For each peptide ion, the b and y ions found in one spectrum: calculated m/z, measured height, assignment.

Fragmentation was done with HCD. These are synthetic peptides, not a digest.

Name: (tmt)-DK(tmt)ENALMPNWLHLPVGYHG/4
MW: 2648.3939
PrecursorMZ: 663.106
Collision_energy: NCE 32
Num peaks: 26
213.098 407 y2
416.252 74 b3^2
433.183 111 y4
440.227 185 y8^2
473.274 74 b4^2
496.769 37 y9^2
508.792 111 b5^2
565.335 407 b6^2
589.809 37 y10^2
629.304 999 y6
630.855 888 b7^2
636.678 481 b12^3
674.373 222 b13^3
695.357 37 y12^2
736.403 925 b9^2
742.388 259 y7
758.754 111 b16^3
813.108 74 b17^3
829.442 481 b10^2
879.447 296 y8
885.984 370 b11^2
954.514 37 b12^2
992.531 37 y9
1129.662 37 b6
1260.702 148 b7
1389.706 37 y12

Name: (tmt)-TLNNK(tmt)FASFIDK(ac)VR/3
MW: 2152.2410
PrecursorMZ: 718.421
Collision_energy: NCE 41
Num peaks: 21
175.119 529 y1
274.187 40 y2
331.218 340 b1
444.302 999 b2
515.326 200 b5^2
558.345 160 b3
559.320 100 y4
588.861 220 b6^2
624.379 170 b7^2
667.895 220 b8^2
672.388 190 b4
741.438 230 y10^2
797.971 70 b10^2
798.459 110 y11^2
819.472 80 y6
855.485 350 b11^2
906.504 140 y7
912.022 30 y13^2
977.541 210 y8
990.072 80 b13^2
1124.610 150 y9

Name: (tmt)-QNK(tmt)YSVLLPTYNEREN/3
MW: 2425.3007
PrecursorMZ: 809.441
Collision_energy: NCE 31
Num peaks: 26
133.061 10 y1
358.229 30 b1
415.268 50 b3^2
418.204 50 y3
472.272 10 b2
496.800 80 b4^2
511.731 140 y8^2
540.316 230 b5^2
547.247 10 y4
568.273 20 y9^2
589.850 539 b6^2
646.392 999 b7^2
661.290 20 y5
702.934 899 b8^2
751.461 10 b9^2
801.985 50 b10^2
824.353 40 y6
925.401 40 y7
940.538 10 b12^2
1005.059 20 b13^2
1022.454 440 y8
1035.047 20 y15^2
1178.693 10 b6
1248.622 40 y10
1291.777 30 b7
1404.861 20 b8

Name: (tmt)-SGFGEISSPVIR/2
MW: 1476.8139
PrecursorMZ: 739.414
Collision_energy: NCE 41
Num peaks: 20
175.119 739 y1
288.203 110 y2
317.202 210 b1
374.224 180 b2
387.271 20 y3
484.324 230 y4
521.292 200 b3
571.356 90 y5
578.314 210 b4
658.388 110 y6
707.356 999 b5
771.472 230 y7
820.440 250 b6
900.515 40 y8
907.472 210 b7
957.536 140 y9
994.504 240 b8
1104.605 60 y10
1161.626 130 y11
1190.625 50 b10

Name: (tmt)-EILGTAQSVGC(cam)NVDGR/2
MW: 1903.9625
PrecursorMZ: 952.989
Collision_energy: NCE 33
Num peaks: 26
175.119 60 y1
232.140 999 y2
347.167 60 y3
359.213 739 b1
472.297 549 b2
560.279 30 y5
585.381 380 b3
642.402 170 b4
720.309 20 y6
743.450 200 b5
777.331 140 y7
814.487 150 b6
876.399 80 y8
942.546 140 b7
963.431 130 y9
1029.578 140 b8
1091.490 100 y10
1128.646 100 b9
1162.527 180 y11
1185.668 70 b10
1263.575 100 y12
1320.596 400 y13
1433.680 300 y14
1459.741 30 b12
1546.764 190 y15
1673.837 160 b14

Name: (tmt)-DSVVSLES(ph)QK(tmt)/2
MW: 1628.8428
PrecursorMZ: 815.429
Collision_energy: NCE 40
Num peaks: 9
345.197 689 b1
376.276 869 y1
432.229 989 b2
504.334 200 y2
531.298 999 b3
630.366 639 b4
717.398 450 b5
830.482 100 b6
959.525 140 b7

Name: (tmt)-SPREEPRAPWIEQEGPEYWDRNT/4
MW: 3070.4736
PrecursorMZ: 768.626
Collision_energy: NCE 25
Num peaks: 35
120.066 40 y1
285.682 50 b3^2
346.162 40 y5^2
390.210 250 y3
414.724 330 b5^2
479.260 30 b10^3
505.237 160 y4
516.954 90 b11^3
540.741 330 y8^2
559.969 440 b12^3
569.252 190 y9^2
602.655 490 b13^3
633.773 50 y10^2
645.669 999 b14^3
664.676 699 b15^3
691.316 360 y5
697.027 70 b16^3
697.802 50 y11^2
718.386 60 b10^2
740.041 549 b17^3
774.928 130 b11^2
794.396 250 b18^3
839.449 240 b12^2
854.379 270 y6
894.764 180 b20^3
903.478 150 b13^2
968.000 250 b14^2
983.422 70 y7
996.510 290 b15^2
1080.474 170 y8
1109.558 60 b17^2
1122.527 80 y18^2
1137.496 280 y9
1191.090 50 b18^2
1266.539 110 y10